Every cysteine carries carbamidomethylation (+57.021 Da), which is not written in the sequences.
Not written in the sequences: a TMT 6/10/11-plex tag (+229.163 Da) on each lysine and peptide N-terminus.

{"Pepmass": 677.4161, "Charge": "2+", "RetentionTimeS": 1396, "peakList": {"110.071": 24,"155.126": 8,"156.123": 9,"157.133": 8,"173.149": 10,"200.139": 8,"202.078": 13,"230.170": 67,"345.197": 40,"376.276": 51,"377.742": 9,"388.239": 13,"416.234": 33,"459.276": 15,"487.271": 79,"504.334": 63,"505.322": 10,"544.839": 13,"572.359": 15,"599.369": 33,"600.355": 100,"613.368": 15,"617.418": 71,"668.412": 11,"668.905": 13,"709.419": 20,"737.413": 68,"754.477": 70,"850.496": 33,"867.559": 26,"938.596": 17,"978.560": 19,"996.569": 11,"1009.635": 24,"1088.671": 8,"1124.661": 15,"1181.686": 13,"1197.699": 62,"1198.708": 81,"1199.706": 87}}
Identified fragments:
376.276	y1 +K
504.334	y2 +Q
617.418	y3 +L
754.477	y4 +H
377.742	y4 2+
867.559	y5 +L
938.596	y6 +A
1009.635	y7 +A
505.322	y7 2+
345.197	b1 +D
416.234	b2 +A
487.271	b3 +A
600.355	b4 +L
737.413	b5 +H
850.496	b6 +L
978.560	b7 +Q
388.239	a2
459.276	a3
572.359	a4
709.419	a5
668.412	parent-H2O 2+
668.905	parent-NH3 2+
110.071	imm. H
230.170	cleaved tag
Assignment: DAALHLQK (99%)
Mods: only the fixed ones
Formula: C55[13C]8H106N14[15N]2O16
Calculated monoisotopic mass: 1352.8182 Da
Explained intensity: 69%
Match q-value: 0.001
From protein: Taurine catabolism dioxygenase TauD (EU348_10555, A0A411DMK7)
Residues: 34-41
Measured neutral mass: 1352.818 Da
Stretches of unproven order: none

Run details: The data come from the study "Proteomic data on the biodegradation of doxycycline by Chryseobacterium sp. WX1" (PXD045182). Sample: Chryseobacterium sp. P567. Sample conditions: strain: WX1; material: cells; time: 24 h; medium: doxycycline degradation medium. The protease here was trypsin. For these measurements the instrument was Orbitrap Exploris 480 and fragmentation was done by HCD.